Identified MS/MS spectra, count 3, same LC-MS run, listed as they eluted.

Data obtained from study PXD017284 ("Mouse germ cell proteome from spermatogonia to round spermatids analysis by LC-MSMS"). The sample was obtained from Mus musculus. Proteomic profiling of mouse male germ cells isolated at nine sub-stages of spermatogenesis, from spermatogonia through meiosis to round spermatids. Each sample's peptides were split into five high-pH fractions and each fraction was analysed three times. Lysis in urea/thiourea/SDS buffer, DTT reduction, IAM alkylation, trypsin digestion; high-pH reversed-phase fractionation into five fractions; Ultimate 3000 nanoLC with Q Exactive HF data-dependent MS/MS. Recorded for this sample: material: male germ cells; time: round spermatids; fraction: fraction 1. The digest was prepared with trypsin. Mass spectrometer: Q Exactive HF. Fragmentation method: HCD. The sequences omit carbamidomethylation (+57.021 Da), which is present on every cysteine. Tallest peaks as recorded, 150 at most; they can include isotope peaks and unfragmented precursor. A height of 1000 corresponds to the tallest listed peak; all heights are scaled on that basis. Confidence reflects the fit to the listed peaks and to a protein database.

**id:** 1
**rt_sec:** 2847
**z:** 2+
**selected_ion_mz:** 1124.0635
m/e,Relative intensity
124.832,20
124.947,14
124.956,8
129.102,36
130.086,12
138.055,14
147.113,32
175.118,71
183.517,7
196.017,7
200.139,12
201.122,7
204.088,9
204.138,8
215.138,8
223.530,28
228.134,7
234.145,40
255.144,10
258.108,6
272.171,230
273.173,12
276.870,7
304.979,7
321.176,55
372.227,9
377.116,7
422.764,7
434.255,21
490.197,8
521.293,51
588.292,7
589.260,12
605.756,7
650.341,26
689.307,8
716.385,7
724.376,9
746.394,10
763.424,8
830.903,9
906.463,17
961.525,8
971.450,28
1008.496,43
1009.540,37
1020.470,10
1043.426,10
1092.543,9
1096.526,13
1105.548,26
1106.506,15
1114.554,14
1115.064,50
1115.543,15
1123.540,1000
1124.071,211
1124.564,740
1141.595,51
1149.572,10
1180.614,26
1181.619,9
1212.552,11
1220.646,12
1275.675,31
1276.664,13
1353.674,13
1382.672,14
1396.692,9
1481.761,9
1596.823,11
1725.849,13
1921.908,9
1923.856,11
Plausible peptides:
1. VSQENQREPGSGLTLESLSSK as its M+1 isotope	high
Bonds covered: 10 of 20
Species: Mus musculus
Measured neutral mass: 2246.112 Da (M+1 peak)
Peak labels:
| m/z | ion |
|---|---|
| 147.113 | y1 |
| 234.145 | y2 |
| 321.176 | y3 |
| 434.255 | y4 |
| 521.293 | y5 |
| 650.341 | y6 |
| 763.424 | y7 |
| 1275.675 | y13 |
| 971.450 | b8 |
| 1212.552 | b11 |
| 1382.672 | b13 |
| 1596.823 | b15 |
| 1725.849 | b16 |
| 129.102 | y1-18 |
| 130.086 | y1-17 |
| 746.394 | y7-17 |
| 1114.554 | prec-18^2 |
| 1115.064 | prec-17^2 |

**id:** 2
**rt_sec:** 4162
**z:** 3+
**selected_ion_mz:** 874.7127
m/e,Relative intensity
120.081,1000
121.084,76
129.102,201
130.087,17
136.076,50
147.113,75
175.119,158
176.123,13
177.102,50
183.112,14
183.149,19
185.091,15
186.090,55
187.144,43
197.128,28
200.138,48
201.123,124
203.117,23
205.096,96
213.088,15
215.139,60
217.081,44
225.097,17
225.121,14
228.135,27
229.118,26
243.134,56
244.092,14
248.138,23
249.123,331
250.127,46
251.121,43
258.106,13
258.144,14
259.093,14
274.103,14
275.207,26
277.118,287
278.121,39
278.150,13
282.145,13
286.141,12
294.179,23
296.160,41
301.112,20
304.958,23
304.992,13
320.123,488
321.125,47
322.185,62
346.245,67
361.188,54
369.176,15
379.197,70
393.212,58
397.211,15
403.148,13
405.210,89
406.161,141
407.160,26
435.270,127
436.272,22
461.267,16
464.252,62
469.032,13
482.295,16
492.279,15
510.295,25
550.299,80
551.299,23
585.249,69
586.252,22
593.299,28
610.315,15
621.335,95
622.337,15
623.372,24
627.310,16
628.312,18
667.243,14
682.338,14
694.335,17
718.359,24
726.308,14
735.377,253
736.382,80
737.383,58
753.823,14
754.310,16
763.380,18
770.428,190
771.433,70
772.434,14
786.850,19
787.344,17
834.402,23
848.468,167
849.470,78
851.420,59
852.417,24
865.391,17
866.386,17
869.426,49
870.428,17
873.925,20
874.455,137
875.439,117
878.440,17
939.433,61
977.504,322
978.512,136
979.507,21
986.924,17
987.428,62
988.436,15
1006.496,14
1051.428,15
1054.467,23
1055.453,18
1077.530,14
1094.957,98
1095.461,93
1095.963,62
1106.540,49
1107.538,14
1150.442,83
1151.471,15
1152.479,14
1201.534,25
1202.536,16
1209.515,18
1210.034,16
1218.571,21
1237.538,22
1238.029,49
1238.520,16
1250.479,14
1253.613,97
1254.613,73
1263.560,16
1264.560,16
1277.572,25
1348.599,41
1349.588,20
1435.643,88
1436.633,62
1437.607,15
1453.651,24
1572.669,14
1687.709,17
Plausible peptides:
1. FGDISEGEVDHSFFDSDFEDAKK as its M+1 isotope	high
Bonds covered: 16 of 22
Species: Mus musculus
Measured neutral mass: 2621.116 Da (M+1 peak)
Peak labels:
| m/z | ion |
|---|---|
| 147.113 | y1 |
| 275.207 | y2 |
| 346.245 | y3 |
| 461.267 | y4 |
| 939.433 | y8 |
| 1054.467 | y9 |
| 1201.534 | y10 |
| 1348.599 | y11 |
| 1435.643 | y12 |
| 1572.669 | y13 |
| 786.850 | y13^2 |
| 1687.709 | y14 |
| 986.924 | y17^2 |
| 1094.957 | y19^2 |
| 1237.538 | y22^2 |
| 205.096 | b2 |
| 320.123 | b3 |
| 1238.029 | b22^2 |
| 129.102 | y1-18 |
| 130.087 | y1-17 |
| 834.402 | y7-18 |
| 177.102 | a2 |
| 274.103 | internal SEG |
| 286.141 | internal GDI |
| 403.148 | internal SEGE |
| 120.081 | immonium F |
| 121.084 | immonium F 13C |
| 321.125 | b3 13C |
| 987.428 | y17^2 13C |
| 1095.461 | y19^2 13C |
| 1095.963 | y19^2 13C2 |
| 1202.536 | y10 13C |

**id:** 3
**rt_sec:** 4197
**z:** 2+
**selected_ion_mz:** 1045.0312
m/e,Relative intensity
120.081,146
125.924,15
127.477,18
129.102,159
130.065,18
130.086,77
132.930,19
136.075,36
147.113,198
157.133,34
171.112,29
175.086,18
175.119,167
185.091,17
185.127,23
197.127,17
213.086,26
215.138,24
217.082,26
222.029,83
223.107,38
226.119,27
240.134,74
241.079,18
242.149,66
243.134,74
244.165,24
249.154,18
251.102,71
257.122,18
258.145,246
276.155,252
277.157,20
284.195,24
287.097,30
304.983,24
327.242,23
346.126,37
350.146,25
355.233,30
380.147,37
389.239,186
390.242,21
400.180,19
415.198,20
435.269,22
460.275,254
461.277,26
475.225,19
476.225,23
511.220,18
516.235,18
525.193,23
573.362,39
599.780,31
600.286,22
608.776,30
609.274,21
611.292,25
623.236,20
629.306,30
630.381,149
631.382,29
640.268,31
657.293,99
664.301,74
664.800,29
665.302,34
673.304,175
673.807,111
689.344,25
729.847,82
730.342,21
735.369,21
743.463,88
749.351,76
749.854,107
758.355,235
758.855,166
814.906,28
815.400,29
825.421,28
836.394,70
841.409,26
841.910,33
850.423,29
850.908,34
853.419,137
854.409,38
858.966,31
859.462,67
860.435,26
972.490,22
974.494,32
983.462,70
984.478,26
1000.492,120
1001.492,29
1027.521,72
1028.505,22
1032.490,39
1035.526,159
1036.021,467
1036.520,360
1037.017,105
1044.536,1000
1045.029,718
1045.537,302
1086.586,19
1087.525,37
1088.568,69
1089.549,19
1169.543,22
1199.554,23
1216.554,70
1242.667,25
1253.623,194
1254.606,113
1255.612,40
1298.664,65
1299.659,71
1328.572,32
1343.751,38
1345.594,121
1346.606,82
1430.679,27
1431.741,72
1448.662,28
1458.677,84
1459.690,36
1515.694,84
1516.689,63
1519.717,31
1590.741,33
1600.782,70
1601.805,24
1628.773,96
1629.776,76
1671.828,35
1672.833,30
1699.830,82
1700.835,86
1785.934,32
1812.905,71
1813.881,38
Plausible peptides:
1. QQDREPVFSEELGLAIEK as its M+1 isotope	high
Bonds covered: 14 of 17
Species: Mus musculus
Measured neutral mass: 2088.048 Da (M+1 peak)
Peak labels:
| m/z | ion |
|---|---|
| 147.113 | y1 |
| 276.155 | y2 |
| 389.239 | y3 |
| 460.275 | y4 |
| 573.362 | y5 |
| 630.381 | y6 |
| 743.463 | y7 |
| 1088.568 | y10 |
| 858.966 | y15^2 |
| 257.122 | b2 |
| 657.293 | b5 |
| 853.419 | b7 |
| 1000.492 | b8 |
| 1087.525 | b9 |
| 1216.554 | b10 |
| 608.776 | b10^2 |
| 1345.594 | b11 |
| 673.304 | b11^2 |
| 1458.677 | b12 |
| 729.847 | b12^2 |
| 1515.694 | b13 |
| 758.355 | b13^2 |
| 1628.773 | b14 |
| 814.906 | b14^2 |
| 1699.830 | b15 |
| 850.423 | b15^2 |
| 1812.905 | b16 |
| 129.102 | y1-18 |
| 130.086 | y1-17 |
| 258.145 | y2-18 |
| 511.220 | b4-17 |
| 640.268 | b5-17 |
| 836.394 | b7-17 |
| 983.462 | b8-17 |
| 1199.554 | b10-17 |
| 599.780 | b10-18^2 |
| 1328.572 | b11-17 |
| 664.301 | b11-18^2 |
| 749.351 | b13-18^2 |
| 749.854 | b13-17^2 |
| 841.409 | b15-18^2 |
| 841.910 | b15-17^2 |
| 825.421 | a7 |
| 972.490 | a8 |
| 1671.828 | a15 |
| 1035.526 | prec-18^2 |
| 1036.021 | prec-17^2 |
| 1044.536 | prec^2 |
| 157.133 | internal LA-28 |
| 171.112 | internal LG |
| 185.127 | internal LA |
| 197.127 | internal PV |
| 215.138 | internal EL-28 |
| 217.082 | internal SE |
| 242.149 | internal GLA |
| 243.134 | internal EL |
| 284.195 | internal LGL |
| 346.126 | internal SEE |
| 355.233 | internal LGLA |
| 120.081 | immonium F |
| 277.157 | y2 13C |
| 390.242 | y3 13C |
| 461.277 | y4 13C |
| 600.286 | b10-18^2 13C |
| 609.274 | b10^2 13C |
| 631.382 | y6 13C |
| 664.800 | b11-18^2 13C |
| 665.302 | b11-18^2 13C2 |
| 673.807 | b11^2 13C |
| 758.855 | b13^2 13C |
| 859.462 | y15^2 13C |
| 1001.492 | b8 13C |
| 1036.520 | prec-17^2 13C |
| 1037.017 | prec-17^2 13C2 |
| 1045.029 | prec^2 13C |
| 1045.537 | prec^2 13C2 |
| 1346.606 | b11 13C |
| 1459.690 | b12 13C |
| 1516.689 | b13 13C |
| 1629.776 | b14 13C |
| 1672.833 | a15 13C |
| 1700.835 | b15 13C |